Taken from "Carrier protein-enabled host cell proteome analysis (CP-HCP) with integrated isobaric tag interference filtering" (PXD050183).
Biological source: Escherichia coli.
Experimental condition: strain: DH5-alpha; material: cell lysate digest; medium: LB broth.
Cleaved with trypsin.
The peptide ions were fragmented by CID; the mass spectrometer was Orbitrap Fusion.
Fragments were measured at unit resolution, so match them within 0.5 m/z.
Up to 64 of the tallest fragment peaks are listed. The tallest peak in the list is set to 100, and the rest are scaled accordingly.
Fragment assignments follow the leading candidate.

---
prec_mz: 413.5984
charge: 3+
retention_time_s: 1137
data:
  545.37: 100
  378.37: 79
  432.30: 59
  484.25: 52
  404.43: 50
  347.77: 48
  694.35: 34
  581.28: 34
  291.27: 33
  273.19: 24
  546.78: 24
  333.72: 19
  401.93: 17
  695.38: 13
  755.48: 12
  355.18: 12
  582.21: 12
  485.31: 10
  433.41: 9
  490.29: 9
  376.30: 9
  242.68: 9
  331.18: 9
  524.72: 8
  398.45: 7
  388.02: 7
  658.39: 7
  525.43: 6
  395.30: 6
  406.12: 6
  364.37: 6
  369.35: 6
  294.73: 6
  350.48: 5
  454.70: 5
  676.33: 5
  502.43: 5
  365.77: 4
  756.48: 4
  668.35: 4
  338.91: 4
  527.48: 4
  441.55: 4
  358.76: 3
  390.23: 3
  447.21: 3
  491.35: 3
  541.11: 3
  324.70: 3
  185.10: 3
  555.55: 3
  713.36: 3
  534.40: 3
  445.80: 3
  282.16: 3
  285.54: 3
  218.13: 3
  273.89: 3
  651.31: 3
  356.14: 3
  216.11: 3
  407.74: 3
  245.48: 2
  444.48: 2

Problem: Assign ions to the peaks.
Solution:
273.19,y5++
291.27,b3++
331.18,b1
347.77,b4++
404.43,b5++
432.30,y4
433.41,y4 isotope
545.37,y5
581.28,b3
582.21,b3 isotope
658.39,y6
694.35,b4
695.38,b4 isotope

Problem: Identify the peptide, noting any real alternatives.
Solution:
1) [TMT6plex]-TLHILGSLR 95%